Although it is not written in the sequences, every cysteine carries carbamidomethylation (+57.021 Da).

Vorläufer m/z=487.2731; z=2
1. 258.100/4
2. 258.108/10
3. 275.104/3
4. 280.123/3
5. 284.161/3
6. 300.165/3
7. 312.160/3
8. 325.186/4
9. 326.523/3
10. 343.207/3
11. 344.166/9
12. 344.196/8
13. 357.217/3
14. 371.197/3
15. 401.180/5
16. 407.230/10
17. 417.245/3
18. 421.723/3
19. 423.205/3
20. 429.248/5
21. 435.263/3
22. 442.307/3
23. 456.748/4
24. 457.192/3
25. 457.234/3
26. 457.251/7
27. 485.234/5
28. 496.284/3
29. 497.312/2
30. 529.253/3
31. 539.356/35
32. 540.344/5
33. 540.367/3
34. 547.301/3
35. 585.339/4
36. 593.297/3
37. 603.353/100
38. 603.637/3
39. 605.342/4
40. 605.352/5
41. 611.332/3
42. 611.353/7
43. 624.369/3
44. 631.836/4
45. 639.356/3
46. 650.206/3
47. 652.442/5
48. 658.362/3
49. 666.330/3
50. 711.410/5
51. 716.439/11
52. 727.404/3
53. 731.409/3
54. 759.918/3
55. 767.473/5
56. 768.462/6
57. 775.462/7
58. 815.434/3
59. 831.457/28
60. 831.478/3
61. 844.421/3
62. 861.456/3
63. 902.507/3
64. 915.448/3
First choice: AADIPVM[Oxidation]LK
Estimated confidence: 0.98
Modifications: oxidation on M7
Mass error: +0.2 ppm
Share of listed intensity explained: 54%
Protein: Xaa-Pro dipeptidase (NEF87_002979, A0ABY6HW64)
Protein positions: 84-92
Organism: Candidatus Lokiarchaeum
Neutral mass: 972.532 Da
Peaks accounted for: y3 407.230 | y5 603.353 | y6 716.439 | y7 831.457 | y8 902.507 | b3 258.108 | b4 371.197 | y5-CH4SO 539.356 | y6-CH4SO 652.442 | int(PVM[Oxidation]) 344.166 | int(IPVM[Oxidation]) 457.251

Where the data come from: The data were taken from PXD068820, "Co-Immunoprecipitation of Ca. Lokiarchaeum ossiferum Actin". The material is from Candidatus Lokiarchaeum ossiferum. Sample conditions: material: formaldehyde-crosslinked cell lysate; treatment: IgG beads (control); extract: immunoprecipitation, on-bead digest. Proteins were proteolysed with trypsin. The experiment used timsTOF HT as its mass spectrometer.